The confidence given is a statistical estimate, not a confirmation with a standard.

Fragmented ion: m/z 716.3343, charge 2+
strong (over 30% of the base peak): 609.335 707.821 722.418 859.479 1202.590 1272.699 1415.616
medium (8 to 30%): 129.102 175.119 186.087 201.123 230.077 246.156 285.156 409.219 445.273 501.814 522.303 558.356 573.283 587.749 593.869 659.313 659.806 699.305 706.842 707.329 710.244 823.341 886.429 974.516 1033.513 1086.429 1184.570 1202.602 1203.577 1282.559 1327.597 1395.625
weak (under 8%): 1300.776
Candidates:
1. NDGGNDHISLYAR (confident, 99%)
Theoretical neutral mass: 1430.6539 Da
Precursor error: +0.1 ppm
Measured neutral mass: 1430.654 Da
Stretches of unproven order: G4-D6
Ions assigned: 175.119 -> y1, 246.156 -> y2, 409.219 -> y3, 522.303 -> y4, 609.335 -> y5, 722.418 -> y6, 859.479 -> y7, 573.283 -> y10(2+), 1202.590 -> y11, 659.313 -> y12(2+), 230.077 -> b2, 710.244 -> b7, 1184.570 -> y11-H2O, 707.329 -> prec-H2O(2+), 707.821 -> prec-NH3(2+), 201.123 -> internal IS

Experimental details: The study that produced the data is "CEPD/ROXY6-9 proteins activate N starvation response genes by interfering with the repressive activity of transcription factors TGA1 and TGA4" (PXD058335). The sample originates from Arabidopsis thaliana. Proteolysis: trypsin. What were the spectra measured on? Q Exactive HF. Multiply charged fragments may be listed at their singly charged m/z, since the data were charge-deconvoluted.